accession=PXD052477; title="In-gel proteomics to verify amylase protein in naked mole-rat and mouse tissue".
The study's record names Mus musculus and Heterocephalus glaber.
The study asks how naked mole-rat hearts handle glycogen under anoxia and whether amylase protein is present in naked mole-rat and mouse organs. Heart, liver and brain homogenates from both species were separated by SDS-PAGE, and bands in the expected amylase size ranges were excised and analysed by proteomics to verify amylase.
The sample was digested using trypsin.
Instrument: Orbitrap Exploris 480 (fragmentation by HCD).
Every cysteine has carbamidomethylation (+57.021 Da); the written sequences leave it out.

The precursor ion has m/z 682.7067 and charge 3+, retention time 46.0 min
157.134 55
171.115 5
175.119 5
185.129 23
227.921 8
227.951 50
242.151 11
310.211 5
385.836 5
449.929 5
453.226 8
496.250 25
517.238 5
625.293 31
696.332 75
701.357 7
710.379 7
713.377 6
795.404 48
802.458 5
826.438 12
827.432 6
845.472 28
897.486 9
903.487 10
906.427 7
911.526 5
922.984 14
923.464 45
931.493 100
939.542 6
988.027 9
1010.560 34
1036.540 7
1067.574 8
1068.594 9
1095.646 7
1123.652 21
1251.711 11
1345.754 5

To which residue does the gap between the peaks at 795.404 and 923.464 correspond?
With a residue mass of 128.059, glutamine (Q) matches the gap of 128.060.

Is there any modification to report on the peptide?
No, there is none to report.

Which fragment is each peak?
175.119 [y1 +R] | 496.250 [y4 +SAY] | 625.293 [y5 +E] | 696.332 [y6 +A] | 795.404 [y7 +V] | 923.464 [y8 +Q] | 1036.540 [y9 +L] | 1345.754 [y12 +PVL] | 845.472 [y15 2+ +STR] | 931.493 [y17 2+ +GD] | 988.027 [y18 2+ +L] | 185.129 [b2 +AL] | 242.151 [b3 +G] | 701.357 [b7] | 897.486 [b9 +PV] | 1010.560 [b10 +L] | 1123.652 [b11 +L] | 1251.711 [b12 +Q] | 906.427 [y8-NH3] | 453.226 [y8-H2O 2+] | 922.984 [y17-NH3 2+] | 157.134 [a2] | 171.115 [LG internal] | 310.211 [PVL internal]

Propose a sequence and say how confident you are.
ALGDSTRPVLLQVAESAYR, probability 99%

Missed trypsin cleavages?
There are none.